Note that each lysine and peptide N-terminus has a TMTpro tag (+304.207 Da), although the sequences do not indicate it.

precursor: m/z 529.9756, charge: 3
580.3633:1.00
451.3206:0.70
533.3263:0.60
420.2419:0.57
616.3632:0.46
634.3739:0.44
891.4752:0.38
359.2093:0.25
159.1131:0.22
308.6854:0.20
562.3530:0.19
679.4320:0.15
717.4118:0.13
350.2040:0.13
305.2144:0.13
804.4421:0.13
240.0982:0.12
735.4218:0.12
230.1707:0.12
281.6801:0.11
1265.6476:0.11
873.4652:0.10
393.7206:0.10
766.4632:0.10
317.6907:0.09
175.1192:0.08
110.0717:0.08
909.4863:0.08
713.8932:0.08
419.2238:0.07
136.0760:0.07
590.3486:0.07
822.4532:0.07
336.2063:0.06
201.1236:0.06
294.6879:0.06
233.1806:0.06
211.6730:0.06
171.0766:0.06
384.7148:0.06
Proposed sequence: DLTTSSVEK
Probability: 99%
Chemical formula: C56[13C]14H120N12[15N]4O24
Monoisotopic mass: 1586.9012 Da
Matched intensity: 70%
Bonds covered: 8 of 8
Species: Mus musculus
Observed mass: 1586.905 Da
Ions assigned:
- 451.3206: y1
- 580.3633: y2
- 679.4320: y3
- 766.4632: y4
- 420.2419: b1
- 533.3263: b2
- 634.3739: b3
- 735.4218: b4
- 822.4532: b5
- 909.4863: b6
- 562.3530: y2-H2O
- 281.6801: y2-H2O++
- 616.3632: b3-H2O
- 717.4118: b4-H2O
- 804.4421: b5-H2O
- 891.4752: b6-H2O
- 305.2144: whole tag

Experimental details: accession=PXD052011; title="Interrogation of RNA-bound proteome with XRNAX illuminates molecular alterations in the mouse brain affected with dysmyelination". The specimen is from Mus musculus. Sample details: material: whole brain. Enzymatic digestion was performed using trypsin. Fragment spectra were generated by HCD and measured on Q Exactive HF-X.